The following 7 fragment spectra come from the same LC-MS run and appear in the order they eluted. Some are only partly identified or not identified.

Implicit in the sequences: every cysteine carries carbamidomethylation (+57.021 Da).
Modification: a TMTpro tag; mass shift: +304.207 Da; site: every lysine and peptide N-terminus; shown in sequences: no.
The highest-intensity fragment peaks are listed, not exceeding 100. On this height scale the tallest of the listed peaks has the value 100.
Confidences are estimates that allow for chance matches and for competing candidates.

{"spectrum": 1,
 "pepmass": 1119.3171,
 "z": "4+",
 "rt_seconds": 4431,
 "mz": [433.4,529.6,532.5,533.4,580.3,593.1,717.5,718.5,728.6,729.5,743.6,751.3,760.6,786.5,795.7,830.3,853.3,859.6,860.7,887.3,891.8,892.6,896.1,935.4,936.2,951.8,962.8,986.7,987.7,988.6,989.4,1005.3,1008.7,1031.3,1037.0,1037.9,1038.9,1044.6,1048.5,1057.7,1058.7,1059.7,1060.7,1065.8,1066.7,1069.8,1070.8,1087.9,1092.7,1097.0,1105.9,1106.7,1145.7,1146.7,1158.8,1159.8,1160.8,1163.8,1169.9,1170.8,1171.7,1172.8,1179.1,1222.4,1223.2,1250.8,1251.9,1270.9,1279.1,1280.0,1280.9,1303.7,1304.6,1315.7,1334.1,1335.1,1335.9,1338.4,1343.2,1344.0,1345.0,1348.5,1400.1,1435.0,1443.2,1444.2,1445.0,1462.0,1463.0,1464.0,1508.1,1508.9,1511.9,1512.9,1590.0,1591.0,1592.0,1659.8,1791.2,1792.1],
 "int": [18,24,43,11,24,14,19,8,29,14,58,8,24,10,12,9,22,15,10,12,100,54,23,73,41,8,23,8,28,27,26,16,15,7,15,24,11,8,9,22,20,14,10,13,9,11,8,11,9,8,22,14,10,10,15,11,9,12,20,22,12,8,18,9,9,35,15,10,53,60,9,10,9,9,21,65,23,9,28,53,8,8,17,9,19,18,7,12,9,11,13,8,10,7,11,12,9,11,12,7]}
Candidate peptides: {"QVPVMQGTGMQGASIQGGSQPGGFSPGQN[Deamidated]QVTPQDHEK": "25%", "QVPVMQGTGMQGASIQGGSQPGGFSPGQNQVTPQDHEK via the M+1 peak": "20%", "QVPVMQGTGMQGASIQGGSQPGGFSPGQNQ[Deamidated]VTPQDHEK": "10%", "QVPVMQGTGMQGASIQGGSQPGGFSPGQNQVTPQ[Deamidated]DHEK": "10%"}
Peaks accounted for under the best match: {"433.4": "b1", "529.6": "y6 2+", "532.5": "b2", "533.4": "b2 iso1", "580.3": "y2 or y7 2+", "717.5": "y3", "718.5": "y3 iso1", "728.6": "b4", "729.5": "b4 iso1", "751.3": "y10 2+", "859.6": "b5", "860.7": "b5 iso1", "891.8": "y13 2+", "935.4": "y14 2+", "962.8": "y25 3+", "987.7": "b6", "1044.6": "b7", "1057.7": "y6", "1145.7": "b8", "1158.8": "y7", "1159.8": "y7 iso1", "1222.4": "y20 2+", "1250.8": "y21 2+", "1279.1": "y22 2+", "1315.7": "b10-H2O", "1343.2": "y23 2+", "1348.5": "y37 3+", "1400.1": "y24 2+", "1443.2": "y25 2+", "1462.0": "b11", "1463.0": "b11 iso1", "1590.0": "b13", "1591.0": "b13 iso1"}

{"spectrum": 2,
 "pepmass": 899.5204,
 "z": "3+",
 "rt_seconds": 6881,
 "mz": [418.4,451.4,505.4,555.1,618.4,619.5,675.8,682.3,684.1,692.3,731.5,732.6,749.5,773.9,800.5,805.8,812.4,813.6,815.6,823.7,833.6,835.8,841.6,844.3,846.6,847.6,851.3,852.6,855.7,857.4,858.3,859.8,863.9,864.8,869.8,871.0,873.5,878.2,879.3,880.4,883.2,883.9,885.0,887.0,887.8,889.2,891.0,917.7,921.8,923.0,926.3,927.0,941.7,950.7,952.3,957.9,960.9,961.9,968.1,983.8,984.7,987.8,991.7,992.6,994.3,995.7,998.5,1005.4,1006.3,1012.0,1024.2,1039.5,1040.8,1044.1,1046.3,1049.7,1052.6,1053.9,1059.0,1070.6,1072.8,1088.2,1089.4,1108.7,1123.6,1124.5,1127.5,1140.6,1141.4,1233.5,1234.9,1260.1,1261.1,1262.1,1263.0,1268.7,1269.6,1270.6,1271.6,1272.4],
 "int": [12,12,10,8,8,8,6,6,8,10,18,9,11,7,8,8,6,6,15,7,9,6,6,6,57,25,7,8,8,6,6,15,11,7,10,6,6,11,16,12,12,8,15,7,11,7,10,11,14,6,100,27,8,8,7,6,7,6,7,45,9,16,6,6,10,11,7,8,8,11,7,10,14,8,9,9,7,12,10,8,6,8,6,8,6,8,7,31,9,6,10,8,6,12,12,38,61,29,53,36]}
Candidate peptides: {"LSLLN[Deamidated]GGLQEEELSTSLKR": "98%"}
Peaks accounted for: {"418.4": "b1", "505.4": "b2", "618.4": "b3", "619.5": "y8 2+", "684.1": "y9 2+", "731.5": "b4", "732.6": "b4 iso1", "846.6": "b5", "847.6": "b5 iso1", "926.3": "y14 2+", "983.8": "y15 2+", "995.7": "y6", "1108.7": "y7", "1140.6": "y18 2+", "1262.1": "b18 2+"}

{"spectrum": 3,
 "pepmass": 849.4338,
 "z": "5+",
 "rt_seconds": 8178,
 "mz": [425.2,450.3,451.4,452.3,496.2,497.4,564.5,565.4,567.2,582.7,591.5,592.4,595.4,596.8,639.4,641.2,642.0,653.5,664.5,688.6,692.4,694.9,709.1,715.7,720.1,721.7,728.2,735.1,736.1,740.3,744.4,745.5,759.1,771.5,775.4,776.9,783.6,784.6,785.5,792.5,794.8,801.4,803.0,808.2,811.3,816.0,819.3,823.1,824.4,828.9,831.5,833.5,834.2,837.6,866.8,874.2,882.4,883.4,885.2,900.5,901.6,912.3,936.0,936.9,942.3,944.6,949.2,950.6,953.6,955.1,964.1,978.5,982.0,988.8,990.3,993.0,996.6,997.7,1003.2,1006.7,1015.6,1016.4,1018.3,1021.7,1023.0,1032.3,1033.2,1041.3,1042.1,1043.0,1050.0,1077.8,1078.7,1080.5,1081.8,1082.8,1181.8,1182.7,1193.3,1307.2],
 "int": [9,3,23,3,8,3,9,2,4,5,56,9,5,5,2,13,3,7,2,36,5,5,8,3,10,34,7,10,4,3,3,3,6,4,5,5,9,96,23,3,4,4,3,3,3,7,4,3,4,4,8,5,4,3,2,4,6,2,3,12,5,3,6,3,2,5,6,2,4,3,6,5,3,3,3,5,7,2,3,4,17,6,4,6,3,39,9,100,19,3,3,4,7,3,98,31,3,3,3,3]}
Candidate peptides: {"GTNVMVTHYFLPPDDAVPSDDDLGTVPDYN[Deamidated]QLK": "40%", "GTNVMVTHYFLPPDDAVPSDDDLGTVPDYNQLK via the M+1 peak": "30%", "GTN[Deamidated]VMVTHYFLPPDDAVPSDDDLGTVPDYNQLK": "20%"}
Peaks accounted for under the best match: {"451.4": "y1", "452.3": "y1 iso1", "564.5": "y2", "565.4": "y2 iso1", "641.2": "y8 2+", "692.4": "y3", "784.6": "b11 2+", "1032.3": "b16 2+", "1041.3": "y16 2+", "1081.8": "b17 2+"}

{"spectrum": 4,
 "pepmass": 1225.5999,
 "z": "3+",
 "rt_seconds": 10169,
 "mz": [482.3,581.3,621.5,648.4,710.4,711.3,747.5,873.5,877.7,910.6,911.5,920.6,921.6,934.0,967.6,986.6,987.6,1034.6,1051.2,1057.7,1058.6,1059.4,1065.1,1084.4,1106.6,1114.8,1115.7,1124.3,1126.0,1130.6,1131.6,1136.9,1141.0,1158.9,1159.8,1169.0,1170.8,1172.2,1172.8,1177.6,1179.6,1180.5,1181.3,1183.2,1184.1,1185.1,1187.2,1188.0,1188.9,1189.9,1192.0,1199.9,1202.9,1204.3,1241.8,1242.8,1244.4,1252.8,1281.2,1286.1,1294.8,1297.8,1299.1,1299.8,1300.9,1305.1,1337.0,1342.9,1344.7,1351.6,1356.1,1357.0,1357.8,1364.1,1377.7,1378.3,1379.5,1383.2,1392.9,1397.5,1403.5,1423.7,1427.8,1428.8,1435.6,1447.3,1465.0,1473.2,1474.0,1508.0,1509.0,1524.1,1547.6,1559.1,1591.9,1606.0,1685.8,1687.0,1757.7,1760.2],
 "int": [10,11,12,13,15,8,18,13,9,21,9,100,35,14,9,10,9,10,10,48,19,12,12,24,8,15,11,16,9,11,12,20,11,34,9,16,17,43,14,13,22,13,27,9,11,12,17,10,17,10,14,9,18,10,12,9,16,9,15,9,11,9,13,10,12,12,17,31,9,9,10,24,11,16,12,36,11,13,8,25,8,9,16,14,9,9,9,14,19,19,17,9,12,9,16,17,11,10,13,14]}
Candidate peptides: {"DVEVYGFDYDYTLAQYADALHPEIFSTAR via the M+1 peak": "45%", "DVEVYGFDYDYTLAQ[Deamidated]YADALHPEIFSTAR": "30%"}
Peaks accounted for under the best match: {"581.3": "y5", "648.4": "b3", "747.5": "b4", "910.6": "b5", "911.5": "b5 iso1", "920.6": "y8", "921.6": "y8 iso1", "967.6": "b6", "1057.7": "y9", "1058.6": "y9 iso1", "1084.4": "y19 2+", "1124.3": "b16 2+", "1170.8": "y10", "1241.8": "y11", "1242.8": "y11 iso1", "1252.8": "b19 2+", "1377.7": "b21 2+", "1392.9": "b9", "1427.8": "y13", "1428.8": "y13 iso1", "1547.6": "b24 2+"}

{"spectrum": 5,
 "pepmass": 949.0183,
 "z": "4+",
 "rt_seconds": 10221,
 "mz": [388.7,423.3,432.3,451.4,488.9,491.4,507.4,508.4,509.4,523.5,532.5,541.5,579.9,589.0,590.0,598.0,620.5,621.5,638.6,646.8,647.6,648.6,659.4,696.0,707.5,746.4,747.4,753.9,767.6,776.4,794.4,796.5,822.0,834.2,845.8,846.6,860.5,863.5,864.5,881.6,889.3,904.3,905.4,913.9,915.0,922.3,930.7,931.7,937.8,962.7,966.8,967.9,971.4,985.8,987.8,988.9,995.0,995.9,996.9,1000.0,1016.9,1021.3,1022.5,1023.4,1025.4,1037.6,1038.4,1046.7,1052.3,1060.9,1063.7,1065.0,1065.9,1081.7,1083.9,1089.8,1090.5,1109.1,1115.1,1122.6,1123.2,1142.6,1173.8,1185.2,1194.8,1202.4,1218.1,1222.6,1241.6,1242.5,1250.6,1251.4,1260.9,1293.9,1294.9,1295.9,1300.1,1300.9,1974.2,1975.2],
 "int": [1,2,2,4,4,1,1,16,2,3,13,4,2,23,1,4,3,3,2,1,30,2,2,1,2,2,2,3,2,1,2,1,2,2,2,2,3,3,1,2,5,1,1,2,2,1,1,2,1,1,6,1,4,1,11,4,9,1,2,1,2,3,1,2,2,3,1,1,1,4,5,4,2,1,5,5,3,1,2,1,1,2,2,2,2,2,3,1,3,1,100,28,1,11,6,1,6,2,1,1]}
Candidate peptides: {"SVESSSISLVPGTDYGTQESISLLEVSTLGK via the M+1 peak": "95%"}
Peaks accounted for: {"451.4": "y1", "508.4": "y2", "509.4": "y2 iso1", "532.5": "b8-H2O 2+", "589.0": "b9-H2O 2+", "620.5": "b3", "647.6": "b10 2+", "794.4": "b5", "863.5": "b6-H2O", "864.5": "b6-H2O iso1", "1037.6": "y7", "1038.4": "y7 iso1", "1063.7": "b8-H2O", "1250.6": "y21 2+", "1293.9": "b10", "1294.9": "b10 iso1", "1300.1": "y22 2+"}

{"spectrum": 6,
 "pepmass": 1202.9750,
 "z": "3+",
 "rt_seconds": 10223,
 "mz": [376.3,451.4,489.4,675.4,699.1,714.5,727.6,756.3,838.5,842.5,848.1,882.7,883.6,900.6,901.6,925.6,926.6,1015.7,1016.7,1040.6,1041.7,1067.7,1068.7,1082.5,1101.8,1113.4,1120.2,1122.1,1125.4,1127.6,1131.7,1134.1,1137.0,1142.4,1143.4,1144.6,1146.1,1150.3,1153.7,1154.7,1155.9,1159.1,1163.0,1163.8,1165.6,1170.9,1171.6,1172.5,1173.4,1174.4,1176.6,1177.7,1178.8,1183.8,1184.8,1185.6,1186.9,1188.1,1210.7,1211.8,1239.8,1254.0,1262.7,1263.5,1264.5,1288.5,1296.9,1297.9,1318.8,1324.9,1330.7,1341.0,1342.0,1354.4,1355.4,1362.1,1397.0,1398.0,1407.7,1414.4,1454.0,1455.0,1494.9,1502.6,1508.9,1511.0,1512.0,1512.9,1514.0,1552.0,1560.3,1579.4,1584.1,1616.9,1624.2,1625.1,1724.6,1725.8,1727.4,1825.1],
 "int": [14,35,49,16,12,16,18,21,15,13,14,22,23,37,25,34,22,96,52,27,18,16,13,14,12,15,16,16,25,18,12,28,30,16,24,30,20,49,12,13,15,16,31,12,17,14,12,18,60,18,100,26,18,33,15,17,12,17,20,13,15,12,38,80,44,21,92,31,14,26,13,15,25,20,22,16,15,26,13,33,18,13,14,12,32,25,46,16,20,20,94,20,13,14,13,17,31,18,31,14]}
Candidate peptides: {"ALPQSVDPLDIETVEAIN[Deamidated]WGLDSYSHK": "90%"}
Peaks accounted for: {"376.3": "b1", "451.4": "y1", "489.4": "b2", "675.4": "y3", "699.1": "y9 2+", "714.5": "b4", "838.5": "y4", "842.5": "b13 2+", "882.7": "b6-H2O", "900.6": "b6", "901.6": "b6 iso1", "925.6": "y5", "926.6": "y5 iso1", "1015.7": "b7", "1016.7": "b7 iso1", "1040.6": "y6", "1041.7": "y6 iso1", "1134.1": "y17 2+", "1153.7": "y7", "1210.7": "y8", "1211.8": "y8 iso1", "1296.9": "y20 2+", "1342.0": "b22 2+", "1354.4": "y21 2+", "1454.0": "b11", "1455.0": "b11 iso1", "1825.1": "y13"}

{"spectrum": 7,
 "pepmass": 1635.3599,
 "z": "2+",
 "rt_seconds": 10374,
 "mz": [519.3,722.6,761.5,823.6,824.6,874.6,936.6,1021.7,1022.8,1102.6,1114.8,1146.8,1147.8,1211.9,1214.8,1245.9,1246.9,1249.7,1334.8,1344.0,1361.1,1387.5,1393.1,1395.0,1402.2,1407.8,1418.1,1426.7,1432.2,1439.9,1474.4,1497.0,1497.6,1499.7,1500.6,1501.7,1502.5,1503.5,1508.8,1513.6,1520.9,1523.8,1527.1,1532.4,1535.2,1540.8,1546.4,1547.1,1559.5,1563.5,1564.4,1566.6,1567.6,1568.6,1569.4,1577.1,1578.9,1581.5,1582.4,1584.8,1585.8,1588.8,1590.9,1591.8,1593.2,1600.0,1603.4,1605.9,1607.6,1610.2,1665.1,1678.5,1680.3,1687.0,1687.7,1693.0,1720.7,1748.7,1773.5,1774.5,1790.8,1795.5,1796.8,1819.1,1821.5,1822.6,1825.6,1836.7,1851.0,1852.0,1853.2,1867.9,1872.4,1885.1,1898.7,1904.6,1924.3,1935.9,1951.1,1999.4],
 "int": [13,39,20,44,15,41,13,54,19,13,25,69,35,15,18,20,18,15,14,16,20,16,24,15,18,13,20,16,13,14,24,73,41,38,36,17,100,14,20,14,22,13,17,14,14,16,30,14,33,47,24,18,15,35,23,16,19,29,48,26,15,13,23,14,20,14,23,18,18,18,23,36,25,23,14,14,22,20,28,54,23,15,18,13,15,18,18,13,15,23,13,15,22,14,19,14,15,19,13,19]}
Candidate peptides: {"VDLELFPSPDMECADVPLLTPSSK via the M+1 peak": "90%"}
Peaks accounted for: {"722.6": "y4", "761.5": "b4", "823.6": "y5", "824.6": "y5 iso1", "874.6": "b5", "936.6": "y6", "1021.7": "b6", "1022.8": "b6 iso1", "1146.8": "y8", "1147.8": "y8 iso1", "1245.9": "y9", "1246.9": "y9 iso1", "1520.9": "a11", "1852.0": "y14", "1853.2": "y14 iso1"}

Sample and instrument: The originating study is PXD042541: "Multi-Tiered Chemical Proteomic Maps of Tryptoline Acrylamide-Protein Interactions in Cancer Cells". Material from Homo sapiens was analysed. The sample: strain: Ramos; material: cells. Peptides were generated by digestion with trypsin. Fragmentation type: CID. Low-resolution MS/MS; allow 0.5 m/z on fragment masses.